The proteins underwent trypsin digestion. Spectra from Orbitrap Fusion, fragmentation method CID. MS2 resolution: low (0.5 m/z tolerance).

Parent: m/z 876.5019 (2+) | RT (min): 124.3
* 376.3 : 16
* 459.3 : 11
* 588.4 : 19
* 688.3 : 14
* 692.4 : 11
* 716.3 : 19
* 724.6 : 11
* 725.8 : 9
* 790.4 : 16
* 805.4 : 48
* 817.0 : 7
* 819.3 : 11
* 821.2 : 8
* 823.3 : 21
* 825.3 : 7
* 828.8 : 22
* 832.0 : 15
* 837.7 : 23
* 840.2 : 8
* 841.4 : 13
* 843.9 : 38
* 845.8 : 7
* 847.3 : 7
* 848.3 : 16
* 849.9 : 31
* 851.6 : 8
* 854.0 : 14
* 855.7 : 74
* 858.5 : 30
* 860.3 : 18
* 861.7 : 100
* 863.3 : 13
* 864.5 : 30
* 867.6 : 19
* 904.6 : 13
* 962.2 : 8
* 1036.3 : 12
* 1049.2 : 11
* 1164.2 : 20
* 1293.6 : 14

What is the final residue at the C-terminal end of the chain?
It is lysine (K).

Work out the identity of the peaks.
376.3: y1
459.3: b2
588.4: y3
688.3: a5
716.3: b5
790.4: y5
863.3: b6
867.6: parent-H2O²⁺
1036.3: y7
1049.2: b8
1293.6: y10

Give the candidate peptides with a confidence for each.
[+229.1629]-NDTGVFVSDIVK[+229.1629]
ID confidence: near certain

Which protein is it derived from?
Multiple PDZ domain protein (MPDZ, O75970), residues 1745 to 1756.

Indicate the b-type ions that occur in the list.
b2, b5, b6 and b8.

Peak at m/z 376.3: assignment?
For m/z 376.3, the assignment is y1: the last residue (K), charge 1+.

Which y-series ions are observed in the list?
y1, y3, y5, y7 and y10.